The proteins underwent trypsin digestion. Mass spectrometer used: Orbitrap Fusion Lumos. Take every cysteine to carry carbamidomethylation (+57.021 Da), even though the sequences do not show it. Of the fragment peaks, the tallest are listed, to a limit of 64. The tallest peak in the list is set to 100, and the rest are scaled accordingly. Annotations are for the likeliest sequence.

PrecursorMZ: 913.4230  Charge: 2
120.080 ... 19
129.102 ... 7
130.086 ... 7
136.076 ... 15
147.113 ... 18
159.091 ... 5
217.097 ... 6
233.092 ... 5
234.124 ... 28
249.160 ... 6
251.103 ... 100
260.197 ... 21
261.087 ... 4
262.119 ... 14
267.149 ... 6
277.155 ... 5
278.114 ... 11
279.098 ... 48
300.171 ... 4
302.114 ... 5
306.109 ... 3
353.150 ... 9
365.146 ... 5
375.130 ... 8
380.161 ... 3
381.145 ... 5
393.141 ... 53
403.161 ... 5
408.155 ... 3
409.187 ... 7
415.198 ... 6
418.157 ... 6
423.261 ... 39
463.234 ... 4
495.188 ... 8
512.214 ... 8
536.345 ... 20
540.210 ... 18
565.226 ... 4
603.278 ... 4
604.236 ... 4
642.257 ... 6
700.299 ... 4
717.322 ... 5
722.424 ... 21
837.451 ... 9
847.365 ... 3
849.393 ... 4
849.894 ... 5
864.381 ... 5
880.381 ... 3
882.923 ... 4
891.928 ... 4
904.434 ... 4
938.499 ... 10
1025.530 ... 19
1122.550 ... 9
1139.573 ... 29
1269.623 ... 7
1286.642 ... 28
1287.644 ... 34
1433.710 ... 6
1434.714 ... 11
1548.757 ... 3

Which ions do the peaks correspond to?
ion	m/z
Imm-F	120.080
y1-H2O+	129.102
y1-NH3+	130.086
Imm-Y	136.076
y1+	147.113
Imm-W	159.091
NF-CO internal	234.124
LY-CO internal	249.160
a2+	251.103
y2+	260.197
b2-H2O+	261.087
NF internal	262.119
LY internal	277.155
YN internal	278.114
b2+	279.098
WL internal	300.171
DW internal	302.114
a3+	365.146
b3-H2O+	375.130
b3+	393.141
TDW internal	403.161
NFF internal	409.187
DWL internal	415.198
NSTD internal	418.157
y3+	423.261
WLY internal	463.234
a4+	512.214
y4+	536.345
b4+	540.210
y5+	722.424
y6+	837.451
y7+	938.499
y8+	1025.530
y9-NH3+	1122.550
y9+	1139.573
y10-NH3+	1269.623
y10+	1286.642
y10+ M+1	1287.644
y11+	1433.710

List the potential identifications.
DYNFFNSTDWLYLK
Estimated probability: 99%

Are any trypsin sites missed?
No site was missed.

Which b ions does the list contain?
b2, b3 and b4.